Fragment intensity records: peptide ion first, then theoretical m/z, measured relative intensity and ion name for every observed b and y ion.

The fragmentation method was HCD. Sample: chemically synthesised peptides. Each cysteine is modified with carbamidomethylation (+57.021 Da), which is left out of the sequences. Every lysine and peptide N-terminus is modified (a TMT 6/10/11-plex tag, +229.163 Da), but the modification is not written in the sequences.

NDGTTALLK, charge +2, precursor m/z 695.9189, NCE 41
[344.21,450] = b1
[376.28,919] = y1
[459.24,999] = b2
[489.36,529] = y2
[516.26,220] = b3
[602.44,320] = y3
[617.31,330] = b4
[673.48,200] = y4
[718.36,639] = b5
[774.53,170] = y5
[789.39,859] = b6
[875.58,20] = y6
[902.48,490] = b7
[932.60,190] = y7
[1015.56,150] = b8
[1047.62,60] = y8

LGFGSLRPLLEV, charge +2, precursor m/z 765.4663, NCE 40
[118.09,53] = y1
[247.13,42] = y2
[343.25,819] = b1
[360.21,85] = y3
[400.28,468] = b2
[480.80,638] = b7++
[529.32,74] = b8++
[547.34,330] = b3
[570.35,223] = y5
[585.86,191] = b9++
[604.37,340] = b4
[642.41,191] = b10++
[691.40,999] = b5
[706.93,330] = b11++
[726.45,106] = y6
[804.48,404] = b6
[839.53,96] = y7
[926.57,85] = y8
[960.58,64] = b7
[983.59,255] = y9
[1130.66,159] = y10
[1187.68,893] = y11

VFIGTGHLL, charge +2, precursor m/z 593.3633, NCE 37
[245.19,60] = y2
[329.24,120] = b1
[382.24,40] = y3
[439.27,50] = y4
[471.27,490] = b7++
[476.31,170] = b2
[527.82,60] = b8++
[589.39,150] = b3
[597.34,20] = y6
[646.41,120] = b4
[747.46,220] = b5
[804.48,999] = b6
[941.54,50] = b7

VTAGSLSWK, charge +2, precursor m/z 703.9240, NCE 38
[329.24,999] = b1
[376.28,809] = y1
[430.29,529] = b2
[501.32,310] = b3
[558.34,260] = b4
[562.36,490] = y2
[645.38,490] = b5
[649.39,599] = y3
[758.46,320] = b6
[762.47,190] = y4
[845.49,350] = b7
[849.50,150] = y5
[906.52,360] = y6
[977.56,270] = y7
[1031.57,70] = b8
[1078.61,629] = y8

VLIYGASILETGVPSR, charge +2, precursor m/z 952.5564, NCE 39
[175.12,140] = y1
[329.24,949] = b1
[359.20,220] = y3
[442.32,999] = b2
[458.27,70] = y4
[515.29,130] = y5
[555.41,519] = b3
[616.34,320] = y6
[718.47,140] = b4
[775.49,120] = b5
[846.53,90] = b6
[858.47,120] = y8
[933.56,180] = b7
[1046.64,90] = b8
[1058.58,130] = y10
[1186.64,270] = y12
[1288.77,60] = b10
[1349.71,460] = y13
[1462.79,230] = y14
[1575.87,320] = y15

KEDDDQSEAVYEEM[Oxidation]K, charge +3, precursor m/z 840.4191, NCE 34
[294.22,50] = b1++
[358.74,70] = b2++
[376.28,360] = y1
[416.25,370] = b3++
[473.77,350] = b4++
[522.27,40] = y6++
[523.31,60] = y2
[531.28,999] = b5++
[587.43,60] = b1
[595.31,310] = b6++
[638.82,290] = b7++
[652.35,80] = y3
[703.35,609] = b8++
[716.47,30] = b2
[729.85,40] = y10++
[738.86,420] = b9++
[781.40,60] = y4
[788.40,100] = b10++
[831.50,80] = b3
[869.93,20] = b11++
[934.45,10] = b12++
[944.46,60] = y5
[946.52,90] = b4
[1043.53,30] = y6
[1061.55,160] = b5
[1114.57,20] = y7
[1189.61,40] = b6
[1276.64,30] = b7
[1405.68,60] = b8
[1476.72,40] = b9
[1575.79,20] = b10

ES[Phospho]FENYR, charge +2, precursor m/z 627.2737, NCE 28
[175.12,999] = y1
[338.18,480] = y2
[359.21,649] = b1
[452.23,849] = y3
[526.21,380] = b2
[581.27,260] = y4
[673.28,40] = b3
[728.34,769] = y5
[802.32,220] = b4
[895.33,60] = y6
[916.37,220] = b5
[1079.43,90] = b6

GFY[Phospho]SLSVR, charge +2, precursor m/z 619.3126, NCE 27
[175.12,999] = y1
[274.19,300] = y2
[287.19,150] = b1
[361.22,210] = y3
[434.26,50] = b2
[474.30,30] = y4
[561.34,60] = y5
[677.29,40] = b3
[764.32,70] = b4
[804.37,10] = y6
[877.41,160] = b5
[951.43,50] = y7
[964.44,90] = b6
[1063.51,110] = b7

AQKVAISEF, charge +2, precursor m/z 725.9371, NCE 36
[166.09,40] = y1
[301.21,110] = b1
[443.30,400] = b4++
[478.82,999] = b5++
[535.36,410] = b6++
[578.88,260] = b7++
[643.40,180] = b8++
[786.52,40] = b3
[885.59,50] = b4
[956.63,60] = b5
[1022.61,20] = y7
[1069.71,20] = b6
[1150.67,30] = y8